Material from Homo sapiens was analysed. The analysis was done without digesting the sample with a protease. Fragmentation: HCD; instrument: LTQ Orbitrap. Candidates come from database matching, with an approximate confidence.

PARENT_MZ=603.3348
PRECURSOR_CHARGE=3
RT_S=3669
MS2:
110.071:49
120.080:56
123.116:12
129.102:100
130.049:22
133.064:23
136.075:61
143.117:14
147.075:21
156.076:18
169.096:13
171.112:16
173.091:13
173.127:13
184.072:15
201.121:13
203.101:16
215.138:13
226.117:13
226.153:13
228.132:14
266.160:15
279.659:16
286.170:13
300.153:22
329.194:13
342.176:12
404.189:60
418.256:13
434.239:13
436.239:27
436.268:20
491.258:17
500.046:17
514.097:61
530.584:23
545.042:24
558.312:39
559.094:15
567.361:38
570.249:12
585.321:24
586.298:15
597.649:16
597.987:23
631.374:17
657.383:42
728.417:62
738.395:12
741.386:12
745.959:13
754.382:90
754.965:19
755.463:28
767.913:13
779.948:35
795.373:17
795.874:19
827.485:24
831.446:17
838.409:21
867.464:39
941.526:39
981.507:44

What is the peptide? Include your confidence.
DAVRGSPAINVAVHVFR
Est. probability: 99%
Alternatives: none in contention

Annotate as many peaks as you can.
mz,ion
754.382,b(8)
728.417,y(6)
120.080,immonium F
110.071,immonium H
981.507,b(10)
657.383,y(5)
558.312,y(4)
867.464,b(9)
941.526,y(8)
827.485,y(7)
491.258,b(10)++
279.659,y(4)++
329.194,y(5)++
434.239,b(9)++
342.176,b(7)++

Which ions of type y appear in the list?
y4, y5, y6, y7 and y8.

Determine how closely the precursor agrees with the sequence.
The calculated m/z equals 603.3357; accordingly, the error equals -1.5 ppm.

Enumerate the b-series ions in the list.
b7, b8, b9 and b10.